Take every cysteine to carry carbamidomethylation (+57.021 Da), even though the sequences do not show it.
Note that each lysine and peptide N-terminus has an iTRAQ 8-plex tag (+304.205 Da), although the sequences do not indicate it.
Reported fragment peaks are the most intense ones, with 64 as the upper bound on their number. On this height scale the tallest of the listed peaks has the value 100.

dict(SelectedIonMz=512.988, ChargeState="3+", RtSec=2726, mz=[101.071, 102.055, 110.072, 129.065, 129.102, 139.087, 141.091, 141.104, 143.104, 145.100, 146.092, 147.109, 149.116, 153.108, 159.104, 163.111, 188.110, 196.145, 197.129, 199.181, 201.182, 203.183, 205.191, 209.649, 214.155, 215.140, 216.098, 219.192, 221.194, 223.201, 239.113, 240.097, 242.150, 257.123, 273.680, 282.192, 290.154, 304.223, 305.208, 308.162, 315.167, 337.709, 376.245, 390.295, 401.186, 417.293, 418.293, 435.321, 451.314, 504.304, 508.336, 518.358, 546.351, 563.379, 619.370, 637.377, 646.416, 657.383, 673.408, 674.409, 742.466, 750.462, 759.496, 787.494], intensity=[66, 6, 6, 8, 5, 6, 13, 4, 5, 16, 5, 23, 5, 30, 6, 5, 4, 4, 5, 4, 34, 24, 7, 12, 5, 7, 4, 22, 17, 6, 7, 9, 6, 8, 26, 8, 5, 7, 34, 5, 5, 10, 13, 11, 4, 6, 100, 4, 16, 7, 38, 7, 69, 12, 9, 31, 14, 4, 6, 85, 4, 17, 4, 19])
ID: IQQIIEGK
P(correct): 0.99
PTMs: only the fixed ones; Molecular formula: C55[13C]14H121N17[15N]2O19; Calculated mass: 1535.9497 Da; Bond coverage: 7 of 7; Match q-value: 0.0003; Source protein: Dynamin-like GTPase OPA1, mitochondrial (OPA1, A0A452EKR4)
Peak assignments:
  451.314 y1
  508.336 y2
  637.377 y3
  750.462 y4
  418.293 b1
  546.351 b2
  674.409 b3
  787.494 b4
  619.370 y3-H2O
  657.383 b3-NH3
  390.295 a1
  518.358 a2
  646.416 a3
  759.496 a4
  214.155 int QI-CO
  242.150 int QI
  257.123 int QQ
  101.071 imm(Q)
  102.055 imm(E)
  305.208 cleaved tag

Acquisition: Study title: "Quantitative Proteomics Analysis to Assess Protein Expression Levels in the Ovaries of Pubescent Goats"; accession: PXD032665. In terms of species, the sample is from Capra hircus. Recorded for this sample: strain: Anhui white goat; material: ovary; itraq mix: prepubertal and pubertal ovaries. The enzyme used for digestion was trypsin. Instrument of acquisition: Q Exactive HF.